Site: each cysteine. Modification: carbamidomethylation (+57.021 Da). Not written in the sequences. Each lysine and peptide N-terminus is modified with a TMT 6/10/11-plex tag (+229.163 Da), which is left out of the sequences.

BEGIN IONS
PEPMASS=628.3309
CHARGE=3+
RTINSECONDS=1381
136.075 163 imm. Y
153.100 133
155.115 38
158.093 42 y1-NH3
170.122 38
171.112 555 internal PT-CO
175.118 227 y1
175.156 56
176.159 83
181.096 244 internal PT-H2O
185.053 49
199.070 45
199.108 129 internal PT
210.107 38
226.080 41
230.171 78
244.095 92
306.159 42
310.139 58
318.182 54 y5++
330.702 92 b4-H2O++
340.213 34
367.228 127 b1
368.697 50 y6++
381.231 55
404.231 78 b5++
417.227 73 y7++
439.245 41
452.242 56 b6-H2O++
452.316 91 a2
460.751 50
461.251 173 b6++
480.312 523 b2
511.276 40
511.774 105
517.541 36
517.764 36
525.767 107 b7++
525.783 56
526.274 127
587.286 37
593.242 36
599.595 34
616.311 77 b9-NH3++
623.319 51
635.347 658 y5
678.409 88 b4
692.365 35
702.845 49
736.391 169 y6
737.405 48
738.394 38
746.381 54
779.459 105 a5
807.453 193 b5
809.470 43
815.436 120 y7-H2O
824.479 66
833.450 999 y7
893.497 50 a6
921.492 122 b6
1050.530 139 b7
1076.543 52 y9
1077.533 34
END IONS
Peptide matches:
* HLPTENEPTPTVYR, 99%
PTMs: only the fixed ones | Molecular formula: C81[13C]4H132N21[15N]O26 | Calculated monoisotopic mass: 1881.9788 Da | Precursor mass error: -4.2 ppm | Backbone bonds with an ion: 9 of 13 | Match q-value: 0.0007 | From protein: 60S ribosomal protein L18a (HaLaN_31966, A0A6A0AKB0)

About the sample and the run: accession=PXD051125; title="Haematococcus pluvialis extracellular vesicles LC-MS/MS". The digesting enzyme was trypsin.